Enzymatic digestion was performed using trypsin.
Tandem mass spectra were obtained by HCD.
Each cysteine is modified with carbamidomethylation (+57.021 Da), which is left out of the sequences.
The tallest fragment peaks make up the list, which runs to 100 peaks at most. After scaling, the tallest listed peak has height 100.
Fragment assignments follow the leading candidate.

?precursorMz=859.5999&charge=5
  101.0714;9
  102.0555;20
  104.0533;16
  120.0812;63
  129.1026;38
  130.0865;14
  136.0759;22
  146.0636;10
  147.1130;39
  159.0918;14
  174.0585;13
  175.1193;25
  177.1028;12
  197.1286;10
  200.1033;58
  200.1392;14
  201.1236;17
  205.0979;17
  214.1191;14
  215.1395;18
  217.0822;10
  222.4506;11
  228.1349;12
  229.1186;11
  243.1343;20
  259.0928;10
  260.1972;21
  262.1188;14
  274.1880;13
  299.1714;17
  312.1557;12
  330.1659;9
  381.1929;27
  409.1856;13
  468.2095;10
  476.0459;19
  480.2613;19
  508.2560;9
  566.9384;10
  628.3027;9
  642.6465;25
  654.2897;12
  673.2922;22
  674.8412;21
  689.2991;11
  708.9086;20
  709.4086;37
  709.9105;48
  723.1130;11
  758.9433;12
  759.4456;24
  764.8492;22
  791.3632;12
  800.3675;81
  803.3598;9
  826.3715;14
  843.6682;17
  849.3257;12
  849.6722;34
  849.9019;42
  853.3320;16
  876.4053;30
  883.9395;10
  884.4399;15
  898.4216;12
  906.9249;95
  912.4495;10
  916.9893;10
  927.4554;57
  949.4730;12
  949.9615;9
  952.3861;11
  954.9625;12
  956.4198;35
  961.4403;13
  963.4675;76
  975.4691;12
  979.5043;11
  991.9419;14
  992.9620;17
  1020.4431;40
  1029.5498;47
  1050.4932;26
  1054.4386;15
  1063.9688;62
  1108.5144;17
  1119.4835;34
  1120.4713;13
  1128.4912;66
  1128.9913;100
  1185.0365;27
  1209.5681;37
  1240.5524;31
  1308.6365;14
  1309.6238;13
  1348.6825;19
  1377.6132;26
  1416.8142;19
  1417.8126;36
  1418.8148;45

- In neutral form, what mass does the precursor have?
  4292.963 Da, the result of (m/z minus 1.00728) times 5.

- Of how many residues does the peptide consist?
  39 residues long.

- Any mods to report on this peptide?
  No, none to report.

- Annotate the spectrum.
  y1+ +R 175.12, y2+ +V 274.19, y6+ 826.37, y10+ 1240.55, y11+ +H 1377.61, y15++ 876.41, y16++ +C 956.42, y17++ +A 991.94, y18++ +G 1020.44, y19++ +S 1063.97, y20++ +E 1128.49, y21++ +I 1185.04, b6+ 673.29, b11++ 628.30, b14++ +DTG 764.85, b15++ +A 800.37, b16++ +V 849.90, b16+++ 566.94, b17++ +N 906.92, b18++ +L 963.47, b18+++ 642.65, y20-H2O++ 1119.48, b15-H2O++ 791.36, b18-NH3++ 954.96, NL-CO internal 200.14, EV-CO internal 201.12, VN internal 214.12, IE-CO internal 215.14, DT internal 217.08, NL internal 228.13, EV internal 229.12, IE internal 243.13, EE internal 259.09, IES-H2O internal 312.16, IES internal 330.17, imm. E 102.06, imm. M 104.05, imm. F 120.08, imm. Y 136.08, imm. W 159.09, y20++ M+1 1128.99

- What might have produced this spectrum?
  KWGDDAPKEEVDTGAVNLIESGACGAFVHGLEDEMYEVR
Confidence in the match: very high